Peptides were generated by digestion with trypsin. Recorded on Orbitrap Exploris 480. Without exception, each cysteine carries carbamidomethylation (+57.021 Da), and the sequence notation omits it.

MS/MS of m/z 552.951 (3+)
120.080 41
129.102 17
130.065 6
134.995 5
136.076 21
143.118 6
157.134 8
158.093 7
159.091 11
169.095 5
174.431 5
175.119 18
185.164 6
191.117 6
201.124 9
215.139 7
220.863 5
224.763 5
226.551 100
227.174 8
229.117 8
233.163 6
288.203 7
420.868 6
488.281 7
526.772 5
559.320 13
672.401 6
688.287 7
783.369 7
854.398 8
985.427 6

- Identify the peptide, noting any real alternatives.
  * RPIDDADAMIAEALR: 0.99

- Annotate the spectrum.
  y1-NH3 = 158.093 | y1 = 175.119 | y2 = 288.203 | y4 = 488.281 | y5 = 559.320 | y6 = 672.401 | b7 = 783.369 | b8 = 854.398 | b9 = 985.427

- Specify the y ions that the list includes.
  y1, y2, y4, y5 and y6.

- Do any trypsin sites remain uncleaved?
  No missed cleavages.

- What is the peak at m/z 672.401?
  m/z 672.401 corresponds to y6, i.e. the last 6 residues (IAEALR), charge 1+.

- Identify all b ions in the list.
  b7, b8 and b9.